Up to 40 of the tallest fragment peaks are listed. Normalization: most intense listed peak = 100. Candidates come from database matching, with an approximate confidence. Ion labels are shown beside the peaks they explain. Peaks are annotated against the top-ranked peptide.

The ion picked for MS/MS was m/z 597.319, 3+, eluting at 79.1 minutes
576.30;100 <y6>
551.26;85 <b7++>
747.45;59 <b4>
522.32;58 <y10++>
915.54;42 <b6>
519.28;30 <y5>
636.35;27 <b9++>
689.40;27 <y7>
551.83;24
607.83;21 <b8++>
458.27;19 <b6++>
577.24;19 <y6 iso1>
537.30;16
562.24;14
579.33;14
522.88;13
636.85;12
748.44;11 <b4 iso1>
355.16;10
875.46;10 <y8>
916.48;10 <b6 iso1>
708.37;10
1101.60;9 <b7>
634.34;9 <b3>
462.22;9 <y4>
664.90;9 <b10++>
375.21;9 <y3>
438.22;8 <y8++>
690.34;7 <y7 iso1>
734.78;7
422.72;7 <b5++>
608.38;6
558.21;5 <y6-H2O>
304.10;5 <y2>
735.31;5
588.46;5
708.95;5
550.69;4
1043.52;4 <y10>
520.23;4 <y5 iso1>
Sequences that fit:
- [+304.2071]-AEELPAWIGGSAER	0.99
Molecular formula: C73[13C]7H125N19[15N]2O25 | Theoretical neutral mass: 1788.9331 Da | Matched intensity: 81% | Bond coverage: 10 of 13 | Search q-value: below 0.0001 | Source protein: Putative MerR-family transcriptional regulator (KY5_3481, A0A291Q9X5) | Protein positions: 145-158 | Species: Streptomyces formicae | Measured neutral mass: 1788.935 Da

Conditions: The sample was sourced from Streptomyces formicae. Sample conditions: material: whole-cell biomass; medium: SFM agar; time: 5 days growth. Digestion enzyme: trypsin. Precursors were fragmented using CID; instrument: Orbitrap Eclipse. Fragment masses are of low resolution, good to about 0.5 m/z.